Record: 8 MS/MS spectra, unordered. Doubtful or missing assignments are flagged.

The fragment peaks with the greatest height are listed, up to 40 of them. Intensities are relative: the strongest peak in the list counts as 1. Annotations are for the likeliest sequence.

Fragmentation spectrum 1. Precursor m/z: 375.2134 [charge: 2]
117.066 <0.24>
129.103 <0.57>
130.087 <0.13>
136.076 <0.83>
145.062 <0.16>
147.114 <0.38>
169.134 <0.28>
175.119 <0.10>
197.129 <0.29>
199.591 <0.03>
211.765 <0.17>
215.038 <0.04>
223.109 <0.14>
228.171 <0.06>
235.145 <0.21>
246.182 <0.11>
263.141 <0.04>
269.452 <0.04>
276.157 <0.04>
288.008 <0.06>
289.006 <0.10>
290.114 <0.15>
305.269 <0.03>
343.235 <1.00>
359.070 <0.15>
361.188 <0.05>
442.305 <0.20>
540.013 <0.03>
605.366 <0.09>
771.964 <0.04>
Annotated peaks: 117.066 (a2), 129.103 (y1-H2O), 130.087 (y1-NH3), 136.076 (imm(Y)), 145.062 (b2), 147.114 (y1), 169.134 (int. VP-CO), 197.129 (int. VP), 228.171 (y2-H2O), 235.145 (int. YV-CO), 246.182 (y2), 263.141 (int. YV), 290.114 (b3-H2O), 343.235 (y3), 442.305 (y4), 605.366 (y5)
Candidates: {"GSYVPVK": "very likely, 90%"}

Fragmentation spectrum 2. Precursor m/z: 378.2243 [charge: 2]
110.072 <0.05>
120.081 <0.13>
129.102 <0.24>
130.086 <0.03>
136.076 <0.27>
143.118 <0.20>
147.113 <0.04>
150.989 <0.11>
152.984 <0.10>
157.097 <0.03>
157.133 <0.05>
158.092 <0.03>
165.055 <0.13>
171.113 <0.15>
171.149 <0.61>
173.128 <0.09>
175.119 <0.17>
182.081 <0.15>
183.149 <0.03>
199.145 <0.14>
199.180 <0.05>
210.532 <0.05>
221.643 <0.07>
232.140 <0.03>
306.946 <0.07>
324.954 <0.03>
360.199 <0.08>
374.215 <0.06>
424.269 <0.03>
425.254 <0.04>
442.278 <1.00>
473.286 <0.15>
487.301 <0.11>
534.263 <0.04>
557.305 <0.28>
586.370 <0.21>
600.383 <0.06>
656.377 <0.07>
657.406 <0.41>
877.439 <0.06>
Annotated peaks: 143.118 (int. LG-CO), 158.092 (y1-NH3), 171.113 (int. LG), 171.149 (a2), 175.119 (y1), 199.145 (b2), 221.643 (y4^2+), 232.140 (y2), 424.269 (y4-H2O), 425.254 (y4-NH3), 442.278 (y4), 557.305 (y5), 656.377 (y6)
Candidates: {"VVDPLGR": "very likely, 90%"}

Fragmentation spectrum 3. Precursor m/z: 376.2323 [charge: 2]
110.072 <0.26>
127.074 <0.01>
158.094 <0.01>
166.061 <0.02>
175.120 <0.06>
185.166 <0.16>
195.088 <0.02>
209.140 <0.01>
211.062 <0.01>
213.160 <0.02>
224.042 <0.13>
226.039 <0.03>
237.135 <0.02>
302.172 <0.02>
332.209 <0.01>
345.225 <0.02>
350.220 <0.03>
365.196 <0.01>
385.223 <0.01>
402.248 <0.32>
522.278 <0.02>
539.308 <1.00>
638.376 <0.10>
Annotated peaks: 110.072 (imm(H)), 158.094 (y1-NH3), 175.120 (y1), 185.166 (a2), 195.088 (int. HG), 209.140 (int. VH-CO), 213.160 (b2), 237.135 (int. VH), 332.209 (b3-H2O), 345.225 (y3), 350.220 (b3), 365.196 (int. HGGL), 385.223 (y4-NH3), 402.248 (y4), 522.278 (y5-NH3), 539.308 (y5), 638.376 (y6)
Candidates: {"LVHGGLR": "very likely, 95%"}

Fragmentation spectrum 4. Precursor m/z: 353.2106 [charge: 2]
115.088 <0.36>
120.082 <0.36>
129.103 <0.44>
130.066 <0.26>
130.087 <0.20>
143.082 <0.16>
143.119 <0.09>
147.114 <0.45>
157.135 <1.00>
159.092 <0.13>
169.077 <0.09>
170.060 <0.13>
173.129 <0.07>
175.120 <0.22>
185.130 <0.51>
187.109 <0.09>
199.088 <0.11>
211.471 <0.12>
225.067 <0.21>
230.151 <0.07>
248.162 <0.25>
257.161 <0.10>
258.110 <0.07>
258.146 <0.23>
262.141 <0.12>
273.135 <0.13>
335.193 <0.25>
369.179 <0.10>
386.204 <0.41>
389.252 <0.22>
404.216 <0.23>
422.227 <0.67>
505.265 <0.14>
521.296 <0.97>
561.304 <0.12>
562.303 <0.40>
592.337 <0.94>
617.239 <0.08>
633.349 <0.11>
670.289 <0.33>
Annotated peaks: 129.103 (y1-H2O), 130.087 (y1-NH3), 147.114 (y1), 157.135 (a2), 185.130 (b2), 187.109 (int. VS), 230.151 (y2-H2O), 248.162 (y2), 258.146 (int. AVS), 335.193 (y3), 404.216 (y4-H2O), 422.227 (y4), 521.296 (y5), 592.337 (y6)
Candidates: {"LAVSSTK": "near certain, 99%"}

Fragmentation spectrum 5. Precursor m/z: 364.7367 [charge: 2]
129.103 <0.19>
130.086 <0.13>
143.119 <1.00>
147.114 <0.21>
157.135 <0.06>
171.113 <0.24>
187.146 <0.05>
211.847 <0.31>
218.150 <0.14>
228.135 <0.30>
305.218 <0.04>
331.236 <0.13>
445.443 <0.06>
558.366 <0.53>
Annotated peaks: 129.103 (y1-H2O), 130.086 (y1-NH3), 143.119 (a2), 147.114 (y1), 171.113 (b2), 218.150 (y2), 228.135 (int. VQ), 331.236 (y3), 558.366 (y5)
Candidates: {"AVVQLAK": "likely, 75%"}

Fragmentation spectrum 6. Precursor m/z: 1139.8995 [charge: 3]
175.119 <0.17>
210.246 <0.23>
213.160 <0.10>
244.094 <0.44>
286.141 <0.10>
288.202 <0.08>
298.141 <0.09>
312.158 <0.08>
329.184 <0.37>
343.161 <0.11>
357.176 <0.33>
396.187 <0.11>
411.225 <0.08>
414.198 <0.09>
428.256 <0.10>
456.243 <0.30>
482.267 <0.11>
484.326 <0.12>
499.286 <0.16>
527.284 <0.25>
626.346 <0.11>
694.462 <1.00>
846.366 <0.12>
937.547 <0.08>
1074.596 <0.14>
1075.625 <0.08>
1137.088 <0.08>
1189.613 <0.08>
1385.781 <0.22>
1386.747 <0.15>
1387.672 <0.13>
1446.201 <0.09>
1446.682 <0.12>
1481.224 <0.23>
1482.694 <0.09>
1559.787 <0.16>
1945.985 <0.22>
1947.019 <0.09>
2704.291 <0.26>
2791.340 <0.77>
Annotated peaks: no ion series assigned
Candidates: unknown

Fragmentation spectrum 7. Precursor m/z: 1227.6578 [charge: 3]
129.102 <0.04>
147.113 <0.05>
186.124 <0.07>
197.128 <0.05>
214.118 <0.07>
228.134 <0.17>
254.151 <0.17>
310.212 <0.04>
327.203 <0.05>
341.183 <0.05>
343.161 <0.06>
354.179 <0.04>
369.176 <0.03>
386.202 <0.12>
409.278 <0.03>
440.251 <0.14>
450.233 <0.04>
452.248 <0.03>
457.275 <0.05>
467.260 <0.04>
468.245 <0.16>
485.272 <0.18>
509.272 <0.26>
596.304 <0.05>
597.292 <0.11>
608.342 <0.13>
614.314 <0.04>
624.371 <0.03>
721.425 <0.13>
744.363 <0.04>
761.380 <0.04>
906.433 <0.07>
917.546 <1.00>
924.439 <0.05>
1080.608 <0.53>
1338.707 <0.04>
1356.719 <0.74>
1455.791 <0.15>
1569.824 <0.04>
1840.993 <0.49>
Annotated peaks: no ion series assigned
Candidates: unidentified

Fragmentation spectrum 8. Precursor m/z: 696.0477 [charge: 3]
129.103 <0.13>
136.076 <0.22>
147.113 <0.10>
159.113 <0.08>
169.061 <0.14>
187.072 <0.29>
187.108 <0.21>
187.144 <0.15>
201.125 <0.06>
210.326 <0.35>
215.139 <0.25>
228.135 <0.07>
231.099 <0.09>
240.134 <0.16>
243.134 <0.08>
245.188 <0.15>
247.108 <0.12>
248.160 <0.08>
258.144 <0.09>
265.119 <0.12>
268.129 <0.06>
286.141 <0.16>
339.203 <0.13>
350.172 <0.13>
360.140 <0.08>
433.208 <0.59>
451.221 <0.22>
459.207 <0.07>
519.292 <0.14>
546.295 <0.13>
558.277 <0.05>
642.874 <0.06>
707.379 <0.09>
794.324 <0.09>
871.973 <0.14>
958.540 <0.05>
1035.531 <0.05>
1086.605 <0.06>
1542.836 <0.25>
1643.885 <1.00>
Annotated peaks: no ion series assigned
Candidates: unassigned

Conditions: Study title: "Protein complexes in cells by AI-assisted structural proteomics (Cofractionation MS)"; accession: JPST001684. Sample origin: Bacillus subtilis subsp. subtilis str. 168. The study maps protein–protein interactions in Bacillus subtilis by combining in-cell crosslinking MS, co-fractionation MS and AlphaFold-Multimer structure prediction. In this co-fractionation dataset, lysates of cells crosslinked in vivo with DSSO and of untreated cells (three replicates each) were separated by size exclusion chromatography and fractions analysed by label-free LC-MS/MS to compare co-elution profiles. Digestion of the proteins employed trypsin. Data acquired on Q Exactive.